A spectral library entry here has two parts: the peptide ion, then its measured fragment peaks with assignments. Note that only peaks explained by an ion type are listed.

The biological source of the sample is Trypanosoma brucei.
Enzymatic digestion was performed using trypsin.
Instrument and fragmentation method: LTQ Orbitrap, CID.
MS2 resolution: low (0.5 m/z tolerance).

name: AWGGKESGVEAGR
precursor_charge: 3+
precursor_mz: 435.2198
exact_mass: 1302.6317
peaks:
    peak 523.98 100 y(11)++
    peak 258.16 13 b(2)
    peak 414.37 9 y(4)-H2O
    peak 230.22 3 a(2)
    peak 617.07 2 y(12)++
Probability: 0.99

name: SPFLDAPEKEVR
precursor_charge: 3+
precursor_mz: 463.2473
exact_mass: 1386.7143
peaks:
    peak 602.55 100 y(10)++
    peak 434.37 40 y(11)+++
    peak 414.82 38 y(7)++
    peak 528.81 18 y(9)++
    peak 402.05 16 y(10)+++
    peak 445.01 14 b(4)
    peak 274.16 7 y(2)
    peak 560.21 6 b(5)
    peak 314.19 4 b(3)-H2O
    peak 561.25 3 b(5) isotope
    peak 185.09 3 b(2)
Probability: 0.99

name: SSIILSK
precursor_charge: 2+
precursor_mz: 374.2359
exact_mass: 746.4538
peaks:
    peak 365.31 100 parent-H2O++
    peak 573.38 45 y(5)
    peak 460.24 22 y(4)
    peak 175.15 12 b(2)
    peak 347.25 11 y(3)
    peak 574.49 10 y(5) isotope
    peak 270.23 7 b(3)-H2O
    peak 234.17 4 y(2)
    peak 514.19 3 b(5)
    peak 461.39 3 y(4) isotope
    peak 401.20 3 b(4)
    peak 129.01 2 y(1)-H2O
Probability: 0.99

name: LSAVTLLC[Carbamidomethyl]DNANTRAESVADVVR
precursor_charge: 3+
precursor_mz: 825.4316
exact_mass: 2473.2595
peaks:
    peak 889.17 100 y(16)++
    peak 945.77 53 y(17)++ or y(9)
    peak 1052.46 49 y(19)++
    peak 1002.05 29 y(18)++
    peak 659.12 27 y(12)++
    peak 809.33 17 y(15)++
    peak 1101.09 15 b(21)++
    peak 745.57 15 y(7)
    peak 874.52 14 y(8)
    peak 680.56 13 b(7)-H2O
    peak 751.63 12 y(14)++
    peak 765.67 10 b(14)++
    peak 1158.55 8 b(11)
    peak 958.53 8 b(18)++
Probability: 0.99